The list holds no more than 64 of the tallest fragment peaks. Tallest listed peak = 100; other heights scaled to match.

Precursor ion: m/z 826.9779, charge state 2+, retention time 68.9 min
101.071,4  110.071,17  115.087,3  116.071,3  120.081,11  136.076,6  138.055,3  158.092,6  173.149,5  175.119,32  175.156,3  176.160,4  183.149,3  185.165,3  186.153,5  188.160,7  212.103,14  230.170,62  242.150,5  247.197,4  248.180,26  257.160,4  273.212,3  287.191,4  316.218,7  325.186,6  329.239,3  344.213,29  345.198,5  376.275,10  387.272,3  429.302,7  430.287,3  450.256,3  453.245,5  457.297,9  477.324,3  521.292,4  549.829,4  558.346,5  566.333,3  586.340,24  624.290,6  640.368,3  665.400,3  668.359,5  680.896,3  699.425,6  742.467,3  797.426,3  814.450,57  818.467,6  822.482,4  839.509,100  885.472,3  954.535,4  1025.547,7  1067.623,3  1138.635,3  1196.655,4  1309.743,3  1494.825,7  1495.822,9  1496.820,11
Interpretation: (+229.16)-NLEIDPNIQLVR
Match probability: 0.99
Formula: C70[13C]4H126N19[15N]O22; Error: -2.9 ppm; Protein match: Keratin 8 (krt8, I3JRI8); Protein's organism: Oreochromis niloticus; Neutral mass: 1651.941 Da; Cleavage: one end was not made by the enzyme
Interpreted peaks: 175.119 y1 | 387.272 y3 | 839.509 y7 | 954.535 y8 | 1067.623 y9 | 1196.655 y10 | 1309.743 y11 | 344.213 b1 | 457.297 b2 | 586.340 b3 | 699.425 b4 | 814.450 b5 | 1025.547 b7 | 1138.635 b8 | 158.092 y1-NH3 | 257.160 y2-NH3 | 822.482 y7-NH3 | 797.426 b5-NH3 | 316.218 a1 | 429.302 a2 | 558.346 a3 | 818.467 precursor-NH3(2+) | 212.103 internal PN | 242.150 internal IQ | 325.186 internal PNI | 453.245 internal PNIQ | 566.333 internal PNIQL | 665.400 internal PNIQLV | 101.071 imm Q | 230.170 intact tag

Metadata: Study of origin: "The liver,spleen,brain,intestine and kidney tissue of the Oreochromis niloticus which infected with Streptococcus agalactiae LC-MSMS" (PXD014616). The sample was sourced from Oreochromis niloticus niloticus. Sample details: fraction: 10. Proteolysis was carried out with trypsin. Fragmentation by HCD; spectra measured on Q Exactive.